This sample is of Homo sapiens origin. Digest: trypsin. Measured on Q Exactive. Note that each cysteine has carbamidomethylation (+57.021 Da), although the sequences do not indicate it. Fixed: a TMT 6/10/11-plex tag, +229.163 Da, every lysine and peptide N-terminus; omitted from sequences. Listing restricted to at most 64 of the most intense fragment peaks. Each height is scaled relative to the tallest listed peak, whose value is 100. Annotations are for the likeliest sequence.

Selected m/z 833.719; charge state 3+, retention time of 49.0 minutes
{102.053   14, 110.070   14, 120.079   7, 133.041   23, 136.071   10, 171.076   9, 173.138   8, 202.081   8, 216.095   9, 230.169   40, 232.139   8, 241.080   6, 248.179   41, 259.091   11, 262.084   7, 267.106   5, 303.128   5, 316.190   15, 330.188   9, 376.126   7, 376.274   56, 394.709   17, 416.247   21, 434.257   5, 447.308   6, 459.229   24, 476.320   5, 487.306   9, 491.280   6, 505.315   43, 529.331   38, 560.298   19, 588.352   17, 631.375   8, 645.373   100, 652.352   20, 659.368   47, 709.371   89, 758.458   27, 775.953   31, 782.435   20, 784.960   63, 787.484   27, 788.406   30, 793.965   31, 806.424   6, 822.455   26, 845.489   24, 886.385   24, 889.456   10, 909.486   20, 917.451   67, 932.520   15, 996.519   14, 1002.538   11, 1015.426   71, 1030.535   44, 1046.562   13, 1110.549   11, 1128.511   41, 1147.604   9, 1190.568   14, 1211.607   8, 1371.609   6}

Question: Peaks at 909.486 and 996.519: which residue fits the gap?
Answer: The separation is 87.033, consistent with serine (S) at residue mass 87.032.

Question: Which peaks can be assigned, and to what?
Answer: imm. E (102.05), imm. F (120.08), imm. C(cam) (133.04), internal NS (202.08), internal TN (216.10), intact tag (230.17), internal EE-H2O (241.08), internal EE (259.09), internal CT (262.08), internal TNS (303.13), internal CTN (376.13), y1 (376.27), b2-H2O (416.25), b2 (434.26), y2-H2O (487.31), b3 (491.28), y2 (505.32), b4-H3PO4 (560.30), y3-CH4SO (588.35), y4-CH4SO (645.37), y3 (652.35), b5-H3PO4 (659.37), y4 (709.37), y5-CH4SO (758.46), b6-H3PO4 (788.41), y5 (822.46), y6-CH4SO (845.49), b6 (886.39), y6 (909.49), b7-H3PO4 (917.45), y7-CH4SO (932.52), y7 (996.52), b7 (1015.43), b8-H3PO4 (1030.54), y8-CH4SO (1046.56), b8 (1128.51), y9-CH4SO (1147.60), b9-H3PO4 (1190.57), y9 (1211.61)

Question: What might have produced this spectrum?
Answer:
1) GFGS(+79.97)VEELCTNSSLGM(+15.99)EK - 99%

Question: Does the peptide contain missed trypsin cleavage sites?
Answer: No missed sites.